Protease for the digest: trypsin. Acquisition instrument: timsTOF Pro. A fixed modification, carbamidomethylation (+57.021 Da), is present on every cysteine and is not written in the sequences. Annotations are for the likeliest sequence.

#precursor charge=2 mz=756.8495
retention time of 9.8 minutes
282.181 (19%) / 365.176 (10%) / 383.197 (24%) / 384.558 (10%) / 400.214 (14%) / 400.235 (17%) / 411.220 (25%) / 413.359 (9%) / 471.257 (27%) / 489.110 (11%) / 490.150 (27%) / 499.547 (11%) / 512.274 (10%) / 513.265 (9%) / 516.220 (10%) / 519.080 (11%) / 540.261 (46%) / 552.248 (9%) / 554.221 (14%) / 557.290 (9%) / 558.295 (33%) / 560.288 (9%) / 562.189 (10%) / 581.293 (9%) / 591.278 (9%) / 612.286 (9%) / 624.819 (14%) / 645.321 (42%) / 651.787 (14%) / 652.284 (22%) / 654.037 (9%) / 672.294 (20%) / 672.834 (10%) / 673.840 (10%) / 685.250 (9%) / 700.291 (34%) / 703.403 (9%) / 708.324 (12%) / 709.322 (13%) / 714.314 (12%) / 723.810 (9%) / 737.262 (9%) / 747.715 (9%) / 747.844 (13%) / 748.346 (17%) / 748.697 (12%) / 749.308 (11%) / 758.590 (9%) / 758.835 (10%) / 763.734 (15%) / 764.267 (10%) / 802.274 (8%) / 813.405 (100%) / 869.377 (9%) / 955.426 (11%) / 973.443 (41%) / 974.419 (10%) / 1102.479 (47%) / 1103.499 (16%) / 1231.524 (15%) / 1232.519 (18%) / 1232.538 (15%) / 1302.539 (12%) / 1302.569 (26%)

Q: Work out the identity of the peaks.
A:
400.235 → y3+ +PQR
471.257 → y4+ +A
558.295 → y5+ +S
645.321 → y6+ +S
813.405 → y8+ +PA
973.443 → y9+ +C
1102.479 → y10+ +E
1231.524 → y11+ +E
1302.569 → y12+ +A
651.787 → y12++
708.324 → y13++ +L
282.181 → b3+ +PLA
411.220 → b4+ +E
540.261 → b5+ +E
700.291 → b6+ +C
955.426 → b9+ +PAS
383.197 → y3-NH3+
672.294 → a6+
747.844 → parent-H2O++
748.346 → parent-NH3++
652.284 → y12++ M+1
1232.519 → y11+ M+1
1232.538 → y11+ M+1

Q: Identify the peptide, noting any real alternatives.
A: PLAEECPASSAPQR, probability 0.99